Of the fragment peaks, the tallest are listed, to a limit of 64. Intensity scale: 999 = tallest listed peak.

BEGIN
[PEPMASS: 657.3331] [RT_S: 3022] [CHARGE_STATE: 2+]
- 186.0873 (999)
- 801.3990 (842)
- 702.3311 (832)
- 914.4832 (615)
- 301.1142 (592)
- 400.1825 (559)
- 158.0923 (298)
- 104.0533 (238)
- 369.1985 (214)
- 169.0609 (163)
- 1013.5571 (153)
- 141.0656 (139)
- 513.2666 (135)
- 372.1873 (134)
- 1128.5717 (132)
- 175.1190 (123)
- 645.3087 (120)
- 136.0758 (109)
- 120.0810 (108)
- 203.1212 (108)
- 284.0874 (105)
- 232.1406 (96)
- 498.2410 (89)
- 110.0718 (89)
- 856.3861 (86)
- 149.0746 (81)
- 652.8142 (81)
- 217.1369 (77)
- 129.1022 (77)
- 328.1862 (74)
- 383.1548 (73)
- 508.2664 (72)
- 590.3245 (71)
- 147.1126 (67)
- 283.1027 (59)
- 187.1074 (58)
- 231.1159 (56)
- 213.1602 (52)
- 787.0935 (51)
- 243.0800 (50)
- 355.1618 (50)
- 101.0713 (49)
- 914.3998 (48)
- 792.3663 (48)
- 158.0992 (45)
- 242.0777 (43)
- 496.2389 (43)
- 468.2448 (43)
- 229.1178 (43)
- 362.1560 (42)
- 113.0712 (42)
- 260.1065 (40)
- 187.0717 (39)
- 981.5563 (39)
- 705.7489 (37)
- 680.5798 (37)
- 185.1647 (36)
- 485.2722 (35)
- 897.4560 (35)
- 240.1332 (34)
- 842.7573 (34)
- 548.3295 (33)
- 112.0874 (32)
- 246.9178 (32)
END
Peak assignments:
175.1190	y1 +R
232.1406	y2 +G
369.1985	y3 +H
498.2410	y4 +E
645.3087	y5 +F
702.3311	y6 +G
801.3990	y7 +V
914.4832	y8 +I
1013.5571	y9 +V
1128.5717	y10 +D
186.0873	b2 +NA
301.1142	b3 +D
400.1825	b4 +V
513.2666	b5 +I
897.4560	y8-NH3
169.0609	b2-NH3
283.1027	b3-H2O
284.0874	b3-NH3
383.1548	b4-NH3
496.2389	b5-NH3
158.0923	a2
372.1873	a4
485.2722	a5
185.1647	internal VI-CO
187.0717	internal AD
213.1602	internal VI
328.1862	internal DVI
110.0718	imm H
112.0874	imm R-NH3
120.0810	imm F
Call: NADVIVGFEHGR
Confidence in the match: confident
Also possible: n/a
Theoretical neutral mass: 1312.6524 Da
Mass error: -0.6 ppm
Matched intensity: 76%
Backbone bonds with an ion: 10 of 11
From protein: Bile salt export pump (LOC127378842, A0A8C4HBF1)
Position in protein: 655-666
Neutral mass: 1312.652 Da
Order not shown by the fragments: N1-A2

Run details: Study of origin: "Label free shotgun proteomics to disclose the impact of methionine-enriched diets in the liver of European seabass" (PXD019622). The sample was taken from Dicentrarchus labrax. Digested with trypsin. Data acquired on Q Exactive.